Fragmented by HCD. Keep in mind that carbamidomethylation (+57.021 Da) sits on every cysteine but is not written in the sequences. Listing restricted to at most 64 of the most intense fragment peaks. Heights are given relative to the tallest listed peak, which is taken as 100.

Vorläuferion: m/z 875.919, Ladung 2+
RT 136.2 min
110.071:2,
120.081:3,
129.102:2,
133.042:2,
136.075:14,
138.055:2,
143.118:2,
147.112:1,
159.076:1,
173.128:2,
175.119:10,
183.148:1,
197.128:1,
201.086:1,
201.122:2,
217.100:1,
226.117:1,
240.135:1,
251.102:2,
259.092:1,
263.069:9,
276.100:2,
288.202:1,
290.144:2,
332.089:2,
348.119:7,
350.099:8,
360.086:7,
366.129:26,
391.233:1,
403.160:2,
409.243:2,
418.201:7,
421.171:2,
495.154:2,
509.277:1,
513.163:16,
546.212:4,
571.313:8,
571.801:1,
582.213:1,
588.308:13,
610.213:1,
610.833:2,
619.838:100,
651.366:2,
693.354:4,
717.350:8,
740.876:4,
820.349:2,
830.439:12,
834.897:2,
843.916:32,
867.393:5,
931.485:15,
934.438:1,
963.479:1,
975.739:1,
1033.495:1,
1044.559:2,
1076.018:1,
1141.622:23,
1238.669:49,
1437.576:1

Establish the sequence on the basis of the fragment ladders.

Precursor m/z 875.919 at 2+ works out to 1749.823 Da neutral mass.

y ions read from the C-terminal end; the starting point is water plus a proton (19.018):
y1 175.119: +156.101 = R
y2 290.144: +115.025 = D
y3 418.201: +128.057 = Q
y5 588.308: +170.107 = maybe A + V, or G + L/I; order not shown
y6 717.350: +129.042 = E
y7 830.439: +113.089 = L/I
y8 931.485: +101.046 = T
y9 1044.559: +113.074 = L/I
y10 1141.622: +97.063 = P
y11 1238.669: +97.047 = P
The gap from the last y ion to the whole peptide (MH+) is 512.16, which corresponds to a stretch that the mass alone does not identify

b series | from N-terminus | start H+ (1.007):
b2 251.102: +250.095 = maybe S + Y; order not shown
b3 366.129: +115.027 = D
b4 513.163: +147.034 = M(+15.99)
b5 610.213: +97.050 = P
b7 820.349: +210.136 = maybe L/I + P; order not shown

Combined: <gap 250.095>DM(+15.99)PPLTLE<gap 170.107>QDR. These steps give only the mass of each gap. Read L as L or I.

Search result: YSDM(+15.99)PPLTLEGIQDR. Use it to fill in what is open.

- YS: calculated 250.095, observed 250.095
- GI: calculated 170.106, observed 170.107
The peptide's calculated mass is 1749.824 Da.

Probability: 0.99
Interpreted peaks:
- y1, 175.12
- y2, 290.14
- y3, 418.20
- y5, 588.31
- y6, 717.35
- y7, 830.44
- y8, 931.49
- y9, 1044.56
- y10, 1141.62
- y10²⁺, 571.31
- y11, 1238.67
- y11²⁺, 619.84
- y12²⁺, 693.35
- b2, 251.10
- b3, 366.13
- b4, 513.16
- b5, 610.21
- b7, 820.35
- y11-H2O²⁺, 610.83
- b3-H2O, 348.12
- b4-H2O, 495.15
- precursor-CH4SO²⁺, 843.92
- precursor-NH3²⁺, 867.39
- int DM(+15.99), 263.07
- int SDM(+15.99)-H2O, 332.09
- int SDM(+15.99), 350.10
- int PPLT, 409.24
- int PPLTLE, 651.37
- imm. Y, 136.08